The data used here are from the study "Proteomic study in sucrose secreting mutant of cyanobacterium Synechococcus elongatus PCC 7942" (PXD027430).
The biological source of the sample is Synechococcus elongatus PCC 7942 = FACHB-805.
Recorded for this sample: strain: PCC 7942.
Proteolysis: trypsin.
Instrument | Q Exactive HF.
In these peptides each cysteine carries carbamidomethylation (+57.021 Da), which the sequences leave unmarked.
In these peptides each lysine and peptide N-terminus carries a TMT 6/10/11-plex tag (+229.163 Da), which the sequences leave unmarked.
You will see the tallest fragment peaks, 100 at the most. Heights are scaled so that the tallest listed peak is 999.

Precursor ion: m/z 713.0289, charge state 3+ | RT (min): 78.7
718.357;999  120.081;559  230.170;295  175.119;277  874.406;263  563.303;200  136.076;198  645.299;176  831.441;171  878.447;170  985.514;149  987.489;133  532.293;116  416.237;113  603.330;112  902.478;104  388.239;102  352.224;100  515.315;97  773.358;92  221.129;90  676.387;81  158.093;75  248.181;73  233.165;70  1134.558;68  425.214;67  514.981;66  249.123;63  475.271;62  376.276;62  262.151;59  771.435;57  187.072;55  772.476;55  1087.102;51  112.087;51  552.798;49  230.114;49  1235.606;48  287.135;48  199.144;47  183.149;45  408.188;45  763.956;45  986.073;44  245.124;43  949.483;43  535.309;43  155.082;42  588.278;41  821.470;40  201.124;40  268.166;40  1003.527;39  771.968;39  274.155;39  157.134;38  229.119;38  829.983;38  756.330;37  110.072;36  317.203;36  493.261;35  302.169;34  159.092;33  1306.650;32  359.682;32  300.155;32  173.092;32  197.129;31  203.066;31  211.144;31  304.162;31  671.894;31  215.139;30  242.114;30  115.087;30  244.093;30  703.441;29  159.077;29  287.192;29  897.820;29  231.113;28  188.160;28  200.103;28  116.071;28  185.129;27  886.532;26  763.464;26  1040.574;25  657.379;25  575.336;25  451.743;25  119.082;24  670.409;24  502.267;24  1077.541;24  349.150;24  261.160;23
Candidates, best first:
1. SASGADLATFITQGYYSR (high)
Mods: only the fixed ones
Chemical formula: C92[13C]4H146N23[15N]O31
Monoisotopic mass: 2136.0690 Da
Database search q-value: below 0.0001
Source protein: HAD-superfamily hydrolase subfamily IA, variant 3 (Synpcc7942_1885, Q31M04)
Protein positions: 191-208
Species: Synechococcus elongatus
Observed mass: 2136.065 Da
Order not fixed by the main ion series: none
Explained peaks:
mz,ion
112.087,immonium R-NH3
120.081,immonium F
136.076,immonium Y
155.082,int AT-H2O
157.134,int LA-CO
158.093,y1-NH3
159.077,int AS
173.092,int AT
175.119,y1
185.129,int LA
187.072,int AD
197.129,int IT-H2O
201.124,int DL-CO
215.139,int IT
221.129,int TF-CO
229.119,int DL
230.114,int TQ
230.170,tag ion
231.113,int TF-H2O
233.165,int FI-CO
244.093,int GAD
245.124,y2-NH3
249.123,int TF
261.160,int FI
262.151,y2
287.135,int TQG
300.155,int ADL
317.203,b1
349.150,int QGY
388.239,b2
408.188,y3-NH3
425.214,y3
475.271,b3
532.293,b4
575.336,a5
588.278,y4
603.330,b5
645.299,y5
718.357,b6
756.330,y6-NH3
773.358,y6
831.441,b7
874.406,y7
902.478,b8
985.514,b9-H2O
987.489,y8
1003.527,b9
1134.558,y9
1235.606,y10
1306.650,y11